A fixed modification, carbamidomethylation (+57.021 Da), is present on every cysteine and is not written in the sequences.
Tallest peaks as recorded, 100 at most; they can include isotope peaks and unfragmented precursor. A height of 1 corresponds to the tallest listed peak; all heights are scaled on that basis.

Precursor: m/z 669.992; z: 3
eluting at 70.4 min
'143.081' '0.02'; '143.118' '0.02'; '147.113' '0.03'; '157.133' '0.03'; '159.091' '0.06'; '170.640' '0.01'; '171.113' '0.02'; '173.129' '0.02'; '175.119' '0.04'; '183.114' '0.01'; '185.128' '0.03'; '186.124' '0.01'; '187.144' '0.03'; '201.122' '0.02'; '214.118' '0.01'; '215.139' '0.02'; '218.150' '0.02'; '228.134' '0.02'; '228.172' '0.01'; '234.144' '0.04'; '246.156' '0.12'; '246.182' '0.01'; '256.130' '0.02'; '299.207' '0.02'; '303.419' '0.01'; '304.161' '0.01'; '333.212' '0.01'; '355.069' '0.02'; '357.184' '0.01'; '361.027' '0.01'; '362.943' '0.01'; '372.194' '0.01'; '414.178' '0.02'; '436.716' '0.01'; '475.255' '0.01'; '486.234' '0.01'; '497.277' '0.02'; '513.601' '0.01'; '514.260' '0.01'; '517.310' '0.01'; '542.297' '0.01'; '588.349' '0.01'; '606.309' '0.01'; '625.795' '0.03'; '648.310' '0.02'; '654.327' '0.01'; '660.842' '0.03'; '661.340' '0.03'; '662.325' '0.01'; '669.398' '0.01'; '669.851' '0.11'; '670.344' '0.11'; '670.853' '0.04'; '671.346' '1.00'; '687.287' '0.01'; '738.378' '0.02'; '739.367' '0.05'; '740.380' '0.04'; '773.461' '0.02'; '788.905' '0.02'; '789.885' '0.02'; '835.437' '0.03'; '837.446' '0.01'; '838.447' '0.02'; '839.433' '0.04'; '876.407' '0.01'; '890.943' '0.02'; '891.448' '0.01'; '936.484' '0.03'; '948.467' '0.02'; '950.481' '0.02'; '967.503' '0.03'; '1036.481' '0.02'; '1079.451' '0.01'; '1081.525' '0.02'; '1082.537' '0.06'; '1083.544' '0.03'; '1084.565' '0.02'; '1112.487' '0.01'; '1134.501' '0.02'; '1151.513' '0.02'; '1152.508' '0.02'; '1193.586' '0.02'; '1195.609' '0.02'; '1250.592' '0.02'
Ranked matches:
* GSWTVGGIVDNSADSKTDAK	90%
Monoisotopic mass: 2006.9545 Da | Share of listed intensity explained: 15% | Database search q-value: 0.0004 | Protein match: Uncharacterized protein (BATR1942_03655, A0ABM5LV06) | Species: Bacillus atrophaeus | Measured neutral mass: 2006.954 Da
Peak identities: [(159.091, "immonium W"), (739.367, "y(15)++"), (839.433, "y(17)++"), (740.380, "b(8)-H2O"), (147.113, "y(1)"), (625.795, "y(12)++"), (218.150, "y(2)"), (1151.513, "y(11)"), (1152.508, "y(11) iso1"), (201.122, "y(2)-NH3"), (1036.481, "y(10)"), (228.134, "int(GGI)"), (788.905, "y(16)++"), (414.178, "b(4)-H2O"), (1134.501, "y(11)-NH3"), (1250.592, "y(12)"), (214.118, "int(VGG)")]

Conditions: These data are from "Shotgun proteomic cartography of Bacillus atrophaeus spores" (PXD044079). The sample material stems from Bacillus atrophaeus ATCC 9372. The sample was digested using trypsin. These spectra were measured on Q Exactive HF.